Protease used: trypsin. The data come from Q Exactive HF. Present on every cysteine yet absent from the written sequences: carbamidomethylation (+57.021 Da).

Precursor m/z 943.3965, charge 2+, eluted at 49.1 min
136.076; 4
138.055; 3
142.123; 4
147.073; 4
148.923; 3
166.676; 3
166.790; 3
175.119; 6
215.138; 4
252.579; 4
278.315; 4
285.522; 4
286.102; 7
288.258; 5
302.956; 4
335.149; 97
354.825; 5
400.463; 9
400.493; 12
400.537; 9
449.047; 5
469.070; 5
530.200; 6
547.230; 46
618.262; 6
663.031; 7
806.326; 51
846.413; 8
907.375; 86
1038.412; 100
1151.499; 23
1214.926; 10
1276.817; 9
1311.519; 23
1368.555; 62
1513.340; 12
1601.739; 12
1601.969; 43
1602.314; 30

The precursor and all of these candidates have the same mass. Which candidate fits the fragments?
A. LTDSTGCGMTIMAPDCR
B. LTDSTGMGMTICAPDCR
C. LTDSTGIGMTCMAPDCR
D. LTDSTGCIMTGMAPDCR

LTDSTGCIMTGMAPDCR, listed as D.

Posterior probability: 99%
Ion assignments: y1+ +R (175.119) | y2+ +C (335.149) | y4+ +PD (547.230) | y5+ +A (618.262) | y7+ +GM (806.326) | y8+ +T (907.375) | y9+ +M (1038.412) | y10+ +I (1151.499) | y11+ +C (1311.519) | y12+ +G (1368.555) | b2+ +LT (215.138) | y4-NH3+ (530.200)